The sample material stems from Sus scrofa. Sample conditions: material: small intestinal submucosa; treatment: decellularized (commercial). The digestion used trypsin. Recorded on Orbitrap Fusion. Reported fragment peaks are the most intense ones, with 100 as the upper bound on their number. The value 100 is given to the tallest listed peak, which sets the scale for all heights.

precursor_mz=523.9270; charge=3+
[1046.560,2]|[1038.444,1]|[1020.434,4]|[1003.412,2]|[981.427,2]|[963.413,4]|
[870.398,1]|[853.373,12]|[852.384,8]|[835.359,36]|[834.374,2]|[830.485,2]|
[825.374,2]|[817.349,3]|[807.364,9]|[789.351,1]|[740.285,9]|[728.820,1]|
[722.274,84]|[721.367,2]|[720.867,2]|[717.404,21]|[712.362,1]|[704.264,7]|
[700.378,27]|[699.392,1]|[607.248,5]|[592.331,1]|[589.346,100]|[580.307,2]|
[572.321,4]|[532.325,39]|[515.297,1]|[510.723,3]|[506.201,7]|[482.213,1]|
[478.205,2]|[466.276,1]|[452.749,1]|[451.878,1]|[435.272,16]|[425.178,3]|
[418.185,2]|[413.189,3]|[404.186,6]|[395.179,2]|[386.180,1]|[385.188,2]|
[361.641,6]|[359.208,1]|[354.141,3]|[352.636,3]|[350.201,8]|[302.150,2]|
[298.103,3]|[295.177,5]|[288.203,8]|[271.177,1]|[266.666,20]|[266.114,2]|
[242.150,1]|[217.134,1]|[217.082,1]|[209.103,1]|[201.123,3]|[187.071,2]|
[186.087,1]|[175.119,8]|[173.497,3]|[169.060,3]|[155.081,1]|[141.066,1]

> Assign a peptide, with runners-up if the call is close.
EGEAHTDIQGPFLR
P(correct): 99%
Competing matches: nothing close

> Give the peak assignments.
internal GP = 155.08; b2-H2O = 169.06; y1 = 175.12; internal QG = 186.09; b2 = 187.07; internal AH = 209.10; internal TD = 217.08; internal IQ = 242.15; y4++ = 266.67; y2-NH3 = 271.18; y2 = 288.20; y5++ = 295.18; b3-H2O = 298.10; internal GPF = 302.15; internal HTD = 354.14; y6++ = 359.21; b7-H2O++ = 361.64; b8-H2O++ = 418.19; internal AHTD = 425.18; y3 = 435.27; b9-H2O++ = 482.21; b5-H2O = 506.20; b10-H2O++ = 510.72; y4-NH3 = 515.30; y4 = 532.33; y5-NH3 = 572.32; y5 = 589.35; b6-H2O = 607.25; y6-NH3 = 700.38; y6 = 717.40; y13++ = 720.87; y13++ isotope = 721.37; b7-H2O = 722.27; b7 = 740.29; a8 = 825.37; y7 = 830.49; b8-H2O = 835.36; b8 = 853.37; b9-H2O = 963.41; b9 = 981.43; b10-H2O = 1020.43; b10 = 1038.44; y9 = 1046.56